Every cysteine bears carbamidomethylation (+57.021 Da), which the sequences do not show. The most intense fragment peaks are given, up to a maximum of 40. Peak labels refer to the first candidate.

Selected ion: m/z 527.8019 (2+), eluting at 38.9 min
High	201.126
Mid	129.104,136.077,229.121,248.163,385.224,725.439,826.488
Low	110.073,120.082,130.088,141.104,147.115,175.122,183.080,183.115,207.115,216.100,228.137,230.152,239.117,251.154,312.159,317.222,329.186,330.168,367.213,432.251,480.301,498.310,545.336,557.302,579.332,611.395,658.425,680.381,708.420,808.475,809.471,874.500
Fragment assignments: 147.12 is y1 +K, 248.16 is y2 +T, 385.22 is y3 +H, 498.31 is y4 +I, 611.40 is y5 +L, 725.44 is y6 +N, 826.49 is y7 +T, 229.12 is b2 +DL, 330.17 is b3 +T, 557.30 is b5 +NL, 129.10 is y1-H2O, 130.09 is y1-NH3, 230.15 is y2-H2O, 367.21 is y3-H2O, 480.30 is y4-H2O, 808.48 is y7-H2O, 312.16 is b3-H2O, 201.13 is a2, 216.10 is int(TN), 228.14 is int(NL), 239.12 is int(HT), 251.15 is int(IH), 329.19 is int(LTN), 110.07 is H immonium
Peptide matches:
#1 DLTNLIHTK - 99%
Calculated monoisotopic mass: 1053.5819 Da; Precursor mass error: +7.0 ppm; Explained intensity: 76%; Cleavages seen: 7 of 8; Protein: Adenosylhomocysteinase (AHCY, P23526); Observed mass: 1053.589 Da; Order taken from the database: D1-L2

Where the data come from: The sample originates from Homo sapiens. These are HCD spectra.